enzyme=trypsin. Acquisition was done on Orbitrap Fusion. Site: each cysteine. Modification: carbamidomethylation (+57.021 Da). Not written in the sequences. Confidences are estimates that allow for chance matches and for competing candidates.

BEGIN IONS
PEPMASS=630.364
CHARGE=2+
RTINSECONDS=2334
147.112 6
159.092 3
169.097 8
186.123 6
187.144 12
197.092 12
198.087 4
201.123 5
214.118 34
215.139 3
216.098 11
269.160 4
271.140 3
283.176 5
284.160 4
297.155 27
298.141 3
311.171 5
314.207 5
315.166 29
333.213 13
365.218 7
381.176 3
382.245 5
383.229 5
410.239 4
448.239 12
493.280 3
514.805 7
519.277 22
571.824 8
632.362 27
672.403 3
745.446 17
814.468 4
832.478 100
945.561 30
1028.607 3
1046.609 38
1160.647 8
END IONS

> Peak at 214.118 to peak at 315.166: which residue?
With a residue mass of 101.048, threonine (T) matches the gap of 101.048.

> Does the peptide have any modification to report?
Modifications to report: none.

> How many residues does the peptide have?
Length: 12 residues.

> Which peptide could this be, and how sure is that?
1. VNTISLLADSVK, probability 99%

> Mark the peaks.
147.11	y1
186.12	a2
187.14	int. TI-CO
197.09	b2-NH3
198.09	int. NT-H2O
201.12	int. IS
214.12	b2
215.14	int. TI
216.10	int. NT
297.16	b3-H2O
298.14	b3-NH3
314.21	int. ISL
315.17	b3
333.21	y3
410.24	b4-H2O
448.24	y4
514.81	y10-H2O 2+
519.28	y5
571.82	y11-H2O 2+
632.36	y6
745.45	y7
814.47	y8-H2O
832.48	y8
945.56	y9
1028.61	y10-H2O
1046.61	y10
1160.65	y11

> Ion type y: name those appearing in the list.
y1, y3, y4, y5, y6, y7, y8, y9, y10 and y11.

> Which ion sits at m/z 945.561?
m/z 945.561 represents y9, namely the last 9 residues (ISLLADSVK), charge 1+.

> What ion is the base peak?
At m/z 832.478: y8, corresponding to the last 8 residues (SLLADSVK), charge 1+.